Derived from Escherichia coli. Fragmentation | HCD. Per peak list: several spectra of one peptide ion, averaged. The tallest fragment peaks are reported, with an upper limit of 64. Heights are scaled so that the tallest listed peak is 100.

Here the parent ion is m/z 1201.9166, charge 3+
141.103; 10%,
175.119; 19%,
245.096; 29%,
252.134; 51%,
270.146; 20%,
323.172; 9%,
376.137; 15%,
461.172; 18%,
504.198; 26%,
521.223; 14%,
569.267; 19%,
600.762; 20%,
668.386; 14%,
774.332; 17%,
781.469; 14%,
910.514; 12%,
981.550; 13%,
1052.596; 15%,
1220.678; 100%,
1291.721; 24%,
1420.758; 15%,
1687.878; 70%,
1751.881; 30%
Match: AAPMM(ox)QQPAQSNAAAPATVPSM(ox)EAPAAAEISGHIVR, probability 45%; AAPM(ox)MQQPAQSNAAAPATVPSM(ox)EAPAAAEISGHIVR, probability 45%
The doubt is over which residue is modified.
Protein match: Biotin carboxyl carrier protein of acetyl-CoA carboxylase (accB, P0ABD8)
Residues: 49-84
Ions assigned under the best match: 1220.678 = y_12; 1687.878 = y_17-64; 252.134 = int(PAT-18); 1751.881 = y_17; 504.198 = int(PMM(ox)Q); 1291.721 = y_13; 270.146 = int(PAT); 569.267 = int(PAQSNA); 175.119 = y_1; 461.172 = int(PSM(ox)E); 774.332 = b_7; 1420.758 = y_14; 376.137 = int(PMM(ox)); 1052.596 = y_10; 781.469 = y_7; 668.386 = y_6; 981.550 = y_9; 910.514 = y_8